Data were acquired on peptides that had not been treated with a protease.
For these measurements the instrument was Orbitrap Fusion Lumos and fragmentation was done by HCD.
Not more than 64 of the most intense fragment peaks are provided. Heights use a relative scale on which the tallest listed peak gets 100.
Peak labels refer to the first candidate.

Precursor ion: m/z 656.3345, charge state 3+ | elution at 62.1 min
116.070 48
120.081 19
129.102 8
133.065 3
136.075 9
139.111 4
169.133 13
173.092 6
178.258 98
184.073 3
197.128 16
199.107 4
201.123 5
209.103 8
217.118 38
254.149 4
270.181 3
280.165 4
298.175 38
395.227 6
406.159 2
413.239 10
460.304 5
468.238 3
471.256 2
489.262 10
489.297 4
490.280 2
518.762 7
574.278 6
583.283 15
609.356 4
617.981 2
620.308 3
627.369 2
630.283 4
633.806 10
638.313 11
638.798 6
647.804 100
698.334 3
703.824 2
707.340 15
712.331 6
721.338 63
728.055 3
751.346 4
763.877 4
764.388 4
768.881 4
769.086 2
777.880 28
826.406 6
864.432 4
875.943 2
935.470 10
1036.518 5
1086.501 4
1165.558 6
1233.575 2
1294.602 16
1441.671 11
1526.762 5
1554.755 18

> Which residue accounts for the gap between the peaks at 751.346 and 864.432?
A difference of 113.086 is observed; it matches leucine or isoleucine (L/I), residue mass 113.084.

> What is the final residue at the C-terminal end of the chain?
Residue: proline (P).

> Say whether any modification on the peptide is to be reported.
No, none to report.

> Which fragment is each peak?
m/z 116.070: y1
m/z 120.081: immonium F
m/z 169.133: int. PV-CO
m/z 173.092: int. AT
m/z 197.128: int. PV
m/z 199.107: y2-H2O
m/z 201.123: int. VT
m/z 209.103: b2
m/z 217.118: y2
m/z 298.175: y3-H2O
m/z 395.227: y4-H2O
m/z 406.159: int. EEF
m/z 413.239: y4
m/z 468.238: b9++
m/z 518.762: b10++
m/z 574.278: b11-H2O++
m/z 583.283: b11++
m/z 638.798: b12-H2O++
m/z 647.804: b12++
m/z 712.331: b13-H2O++
m/z 721.338: b13++
m/z 751.346: b7
m/z 768.881: b14-H2O++
m/z 777.880: b14++
m/z 826.406: b15++
m/z 864.432: b8
m/z 875.943: b16++
m/z 935.470: b9
m/z 1036.518: b10
m/z 1165.558: b11
m/z 1294.602: b12
m/z 1441.671: b13
m/z 1526.762: a14
m/z 1554.755: b14

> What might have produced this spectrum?
AHGERAELATEEFLPVTP
Match confidence: almost certain, 99%

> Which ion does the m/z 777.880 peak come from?
The peak at m/z 777.880 comes from b14++, that is, the first 14 residues (AHGERAELATEEFL), charge 2+.